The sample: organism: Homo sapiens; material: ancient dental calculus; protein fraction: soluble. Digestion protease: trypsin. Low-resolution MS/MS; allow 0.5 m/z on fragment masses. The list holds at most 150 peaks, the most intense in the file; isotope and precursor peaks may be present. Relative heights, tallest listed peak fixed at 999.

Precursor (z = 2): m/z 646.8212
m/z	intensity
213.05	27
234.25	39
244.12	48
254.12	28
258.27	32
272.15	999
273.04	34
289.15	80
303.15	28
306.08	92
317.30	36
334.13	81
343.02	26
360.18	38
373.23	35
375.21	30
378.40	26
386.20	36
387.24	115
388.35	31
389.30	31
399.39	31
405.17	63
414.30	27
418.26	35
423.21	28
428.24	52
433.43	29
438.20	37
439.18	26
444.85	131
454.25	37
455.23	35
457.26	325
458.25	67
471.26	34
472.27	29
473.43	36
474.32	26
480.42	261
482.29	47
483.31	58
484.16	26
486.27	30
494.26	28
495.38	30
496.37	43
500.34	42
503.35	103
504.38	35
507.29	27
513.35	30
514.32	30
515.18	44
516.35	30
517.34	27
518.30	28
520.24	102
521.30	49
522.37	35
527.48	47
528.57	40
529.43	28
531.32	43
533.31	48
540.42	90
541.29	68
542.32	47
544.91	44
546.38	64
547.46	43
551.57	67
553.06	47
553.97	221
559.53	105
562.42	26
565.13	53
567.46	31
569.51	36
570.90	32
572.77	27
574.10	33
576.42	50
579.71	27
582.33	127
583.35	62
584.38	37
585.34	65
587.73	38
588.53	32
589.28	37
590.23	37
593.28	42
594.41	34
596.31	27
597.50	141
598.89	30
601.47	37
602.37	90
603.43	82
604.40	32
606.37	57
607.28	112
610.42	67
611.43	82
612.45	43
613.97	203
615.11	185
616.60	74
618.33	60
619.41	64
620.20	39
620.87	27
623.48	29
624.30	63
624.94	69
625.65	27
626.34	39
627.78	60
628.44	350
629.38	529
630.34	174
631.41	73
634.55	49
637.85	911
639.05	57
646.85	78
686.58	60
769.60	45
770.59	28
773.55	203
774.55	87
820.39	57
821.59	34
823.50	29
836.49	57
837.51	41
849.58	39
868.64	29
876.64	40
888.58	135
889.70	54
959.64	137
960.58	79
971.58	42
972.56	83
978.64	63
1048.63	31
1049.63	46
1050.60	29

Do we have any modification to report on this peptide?
No reportable modification.

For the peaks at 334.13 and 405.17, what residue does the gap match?
The two peaks differ by 71.04; this matches alanine (A), residue mass 71.04.

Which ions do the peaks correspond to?
303.15 (y2+ +QR); 360.18 (y3+ +G); 457.26 (y4+ +P); 773.55 (y7+ +STK); 888.58 (y8+ +D); 444.85 (y8++); 959.64 (y9+ +A); 480.42 (y9++); 553.97 (y10++ +F); 334.13 (b2+ +WF); 405.17 (b3+ +A); 520.24 (b4+ +D); 607.28 (b5+ +S); 836.49 (b7+ +TK); 972.56 (b9-H2O+); 306.08 (a2+); 387.24 (b3-H2O+ or y7++); 637.85 (precursor-H2O++); 458.25 (y4+ isotope); 774.55 (y7+ isotope); 889.70 (y8+ isotope); 960.58 (y9+ isotope)

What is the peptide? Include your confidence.
#1 WFADSTKPGQR (0.99)

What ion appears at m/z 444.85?
Ion: y8++. m/z: 444.85. Corresponds to the last 8 residues (DSTKPGQR), charge 2+.

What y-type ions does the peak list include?
y2, y3, y4, y7, y8, y9 and y10.

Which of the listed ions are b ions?
b2, b3, b4, b5 and b7.

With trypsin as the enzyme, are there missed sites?
It has none.